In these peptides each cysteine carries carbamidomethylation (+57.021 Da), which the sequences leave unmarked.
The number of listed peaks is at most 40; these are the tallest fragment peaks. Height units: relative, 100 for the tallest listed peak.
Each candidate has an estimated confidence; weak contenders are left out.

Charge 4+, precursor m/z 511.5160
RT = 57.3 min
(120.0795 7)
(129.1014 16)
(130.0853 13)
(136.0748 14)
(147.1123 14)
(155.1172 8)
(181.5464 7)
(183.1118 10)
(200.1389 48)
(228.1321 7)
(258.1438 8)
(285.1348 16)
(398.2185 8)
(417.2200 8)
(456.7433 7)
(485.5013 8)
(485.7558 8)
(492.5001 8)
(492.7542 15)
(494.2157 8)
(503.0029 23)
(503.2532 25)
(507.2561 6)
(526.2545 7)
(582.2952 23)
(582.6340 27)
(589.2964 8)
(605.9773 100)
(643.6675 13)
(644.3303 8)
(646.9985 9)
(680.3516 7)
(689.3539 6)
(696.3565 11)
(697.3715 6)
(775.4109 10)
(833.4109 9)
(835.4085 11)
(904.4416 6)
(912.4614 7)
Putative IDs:
1. NLASRPYSLHAHGLSYEK	90%
Modifications: none
Chemical formula: C91H139N27O27
Calculated monoisotopic mass: 2042.0334 Da
Mass error: +0.7 ppm
Bonds covered: 8 of 17
Protein: Coagulation factor V (F5, P12259)
Position in protein: 1662-1679
Residues whose order the peaks leave open: S4-H10, G13-L14, S15-E17
Peak labels:
129.1014 y1-H2O
130.0853 y1-NH3
136.0748 Imm-Y
147.1123 y1
200.1389 a2
228.1321 b2
258.1438 y2-H2O
417.2200 int RPY
507.2561 precursor-NH3^4+
526.2545 y4
582.2952 y15^3+
582.6340 y15^3+ isotope
605.9773 y16^3+
643.6675 y17^3+
696.3565 y6
833.4109 y7
904.4416 y8

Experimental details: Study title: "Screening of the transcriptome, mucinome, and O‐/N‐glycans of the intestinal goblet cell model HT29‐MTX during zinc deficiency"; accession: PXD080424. The sample was obtained from Homo sapiens. Protease: trypsin. The measurements used Orbitrap Eclipse as the mass spectrometer and HCD for fragmentation.